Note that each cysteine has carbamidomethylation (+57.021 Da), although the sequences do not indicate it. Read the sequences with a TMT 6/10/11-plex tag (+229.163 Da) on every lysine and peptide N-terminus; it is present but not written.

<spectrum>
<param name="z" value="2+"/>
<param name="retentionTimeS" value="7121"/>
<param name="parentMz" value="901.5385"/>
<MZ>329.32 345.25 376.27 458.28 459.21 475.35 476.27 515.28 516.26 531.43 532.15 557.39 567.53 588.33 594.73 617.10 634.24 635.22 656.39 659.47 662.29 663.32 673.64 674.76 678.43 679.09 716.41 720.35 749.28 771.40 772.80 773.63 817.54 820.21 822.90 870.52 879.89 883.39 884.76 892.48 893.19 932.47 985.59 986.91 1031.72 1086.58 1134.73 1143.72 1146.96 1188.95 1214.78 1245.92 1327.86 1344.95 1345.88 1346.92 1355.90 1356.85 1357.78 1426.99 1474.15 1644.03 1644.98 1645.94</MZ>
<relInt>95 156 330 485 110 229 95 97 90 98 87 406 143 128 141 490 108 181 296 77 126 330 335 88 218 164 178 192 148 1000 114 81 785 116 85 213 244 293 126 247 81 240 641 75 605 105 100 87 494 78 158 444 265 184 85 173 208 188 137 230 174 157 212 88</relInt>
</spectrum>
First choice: VEVVDVDTGALVK
Reliability: 99%
Modifications: only the fixed ones
Chemical formula: C75[13C]8H142N16[15N]2O25
Theoretical neutral mass: 1801.0603 Da
Precursor error: +1.2 ppm
Explained intensity: 53%
Cleavages seen: 12 of 12
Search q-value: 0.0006
Taxon: Paratrimastix pyriformis
Observed mass: 1801.062 Da
Peak identities:
m/z 771.40: b5
m/z 817.54: y6
m/z 985.59: b7
m/z 1031.72: y8
m/z 458.28: b2
m/z 1245.92: y10
m/z 557.39: b3
m/z 376.27: y1
m/z 656.39: b4
m/z 1327.86: b11 or y11-NH3
m/z 892.48: p-H2O++
m/z 932.47: y7
m/z 475.35: y2
m/z 870.52: b6
m/z 1344.95: y11
m/z 716.41: y5
m/z 1214.78: b10
m/z 588.33: y3
m/z 459.21: b2 M+1
m/z 1086.58: b8
m/z 476.27: y2 M+1
m/z 329.32: b1
m/z 1143.72: b9
m/z 1345.88: y11 M+1
m/z 659.47: y4

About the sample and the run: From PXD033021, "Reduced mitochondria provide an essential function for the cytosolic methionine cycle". Source organism: Paratrimastix pyriformis. Proteins were subjected to digestion with trypsin. MS/MS on Orbitrap Fusion, fragmentation by CID. Expect fragment mass errors of up to 0.5 m/z.